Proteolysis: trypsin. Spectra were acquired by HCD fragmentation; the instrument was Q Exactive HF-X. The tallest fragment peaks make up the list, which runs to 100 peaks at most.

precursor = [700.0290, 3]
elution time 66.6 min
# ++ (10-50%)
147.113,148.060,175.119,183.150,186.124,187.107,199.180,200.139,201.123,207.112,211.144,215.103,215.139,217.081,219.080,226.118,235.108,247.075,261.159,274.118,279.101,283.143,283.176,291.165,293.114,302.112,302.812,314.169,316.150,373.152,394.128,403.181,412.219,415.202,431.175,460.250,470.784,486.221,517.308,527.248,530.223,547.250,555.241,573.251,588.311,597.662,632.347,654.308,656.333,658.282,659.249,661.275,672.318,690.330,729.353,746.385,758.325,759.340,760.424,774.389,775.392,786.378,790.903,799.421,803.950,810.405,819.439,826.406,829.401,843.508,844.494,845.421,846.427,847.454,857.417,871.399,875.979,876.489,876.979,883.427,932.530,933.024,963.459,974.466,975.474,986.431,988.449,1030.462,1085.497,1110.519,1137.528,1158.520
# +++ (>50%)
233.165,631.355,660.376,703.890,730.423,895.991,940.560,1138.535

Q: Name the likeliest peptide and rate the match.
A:
* DWAKPGPYDQPLVNTLQR, almost certain, 99%

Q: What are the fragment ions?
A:
940.560,y8
730.423,y6
631.355,y5
274.118,a2
302.112,b2
843.508,y7
530.223,int(PGPYD)
658.282,int(PGPYDQ)
175.119,y1
470.784,y8(2+)
799.421,y14(2+)
1158.520,b10
283.176,int(KPG)
373.152,b3
790.903,y14-17(2+)
1030.462,b9
517.308,y4

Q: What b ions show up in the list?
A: b2, b3, b9 and b10.

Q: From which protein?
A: Protein MTSS 1 (Mtss1, Q8R1S4), residues 415 to 432.

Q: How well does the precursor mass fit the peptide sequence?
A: m/z (calc) = 700.0287; error = +0.4 ppm.

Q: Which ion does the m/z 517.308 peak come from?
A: m/z 517.308 represents y4, namely the last 4 residues (TLQR), charge 1+.